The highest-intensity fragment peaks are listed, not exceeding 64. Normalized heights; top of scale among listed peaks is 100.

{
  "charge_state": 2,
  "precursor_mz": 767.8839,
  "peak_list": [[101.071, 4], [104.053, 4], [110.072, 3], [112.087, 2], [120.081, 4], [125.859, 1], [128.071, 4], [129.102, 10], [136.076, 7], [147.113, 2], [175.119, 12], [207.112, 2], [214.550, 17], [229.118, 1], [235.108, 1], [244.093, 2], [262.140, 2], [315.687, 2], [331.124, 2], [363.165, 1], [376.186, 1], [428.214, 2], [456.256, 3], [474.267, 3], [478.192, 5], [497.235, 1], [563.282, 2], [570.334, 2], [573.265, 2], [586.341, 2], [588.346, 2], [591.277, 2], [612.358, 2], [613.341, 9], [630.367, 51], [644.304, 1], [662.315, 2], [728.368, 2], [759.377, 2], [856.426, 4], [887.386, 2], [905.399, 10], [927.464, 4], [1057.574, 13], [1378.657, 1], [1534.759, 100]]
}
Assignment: FSQDLAQDPTTRR (prob. 0.99)
Mods: none; Theoretical neutral mass: 1533.7536 Da; Share of listed intensity explained: 79%; Backbone bonds with an ion: 7 of 12; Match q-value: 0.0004; From protein: Photosystem I P700 chlorophyll a apoprotein A2 (psaB, P29255); Position in protein: 8-20; Precursor neutral mass: 1533.753 Da
Ions assigned: {"precursor": 1534.759, "y5": 630.367, "y9": 1057.574, "y1": 175.119, "b8": 905.399, "y5-NH3": 613.341, "b4": 478.192, "imm. F": 120.081, "imm. Q": 101.071, "y7-NH3": 856.426, "y8-NH3": 927.464, "int PTTR": 456.256, "a5": 563.282, "int QD": 244.093, "y5-H2O": 612.358, "b6": 662.315, "b5": 591.277, "precursor-NH3^2": 759.377, "a2": 207.112, "int SQD": 331.124, "int QDLA": 428.214, "y6-NH3": 728.368, "b8-H2O": 887.386, "b5-H2O": 573.265, "imm. R-NH3": 112.087, "b6-H2O": 644.304, "int DL": 229.118, "b2": 235.108, "b3": 363.165}

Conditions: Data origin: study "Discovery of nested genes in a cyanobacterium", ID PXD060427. Sample from Synechocystis sp. PCC 6803. Experimental condition: strain: PCC 6803; material: cells; genotype: wild type with plasmid pVZ322S expressing Chr1_116115-3xFLAG; treatment: bait: Chr1_116115-3xFLAG; time: 24 h after rhamnose induction; medium: CD medium (high-density cultivation); extract: anti-FLAG co-immunoprecipitation eluate. The proteins had been digested by trypsin. Spectra were acquired on Q Exactive HF. Charge deconvolution was applied to those fragments whose charge was readable.